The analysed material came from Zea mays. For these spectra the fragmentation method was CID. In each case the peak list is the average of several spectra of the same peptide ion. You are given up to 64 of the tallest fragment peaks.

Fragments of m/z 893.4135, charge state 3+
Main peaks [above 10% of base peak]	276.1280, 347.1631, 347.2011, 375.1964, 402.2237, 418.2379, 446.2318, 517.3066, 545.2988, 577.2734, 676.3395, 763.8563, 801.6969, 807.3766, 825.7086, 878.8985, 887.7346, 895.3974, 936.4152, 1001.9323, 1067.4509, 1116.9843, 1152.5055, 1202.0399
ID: GFAVAVMMDTEGSEIHMGDLGGAPSAK
Posterior probability: 0.90
Mods: none
Theoretical neutral mass: 2677.2186 Da
Backbone bonds with an ion: 9 of 26
Fragment ions: 402.2237 is y4, 763.8563 is y16(2+), 878.8985 is y18(2+), 936.4152 is y19(2+), 1001.9323 is y20(2+), 1067.4509 is y21(2+), 1116.9843 is y22(2+), 1202.0399 is y24(2+), 801.6969 is y24(3+), 276.1280 is b3, 375.1964 is b4, 446.2318 is b5, 545.2988 is b6, 676.3395 is b7, 807.3766 is b8, 1152.5055 is b11, 347.2011 is a4, 418.2379 is a5, 517.3066 is a6, 887.7346 is precursor-17(3+)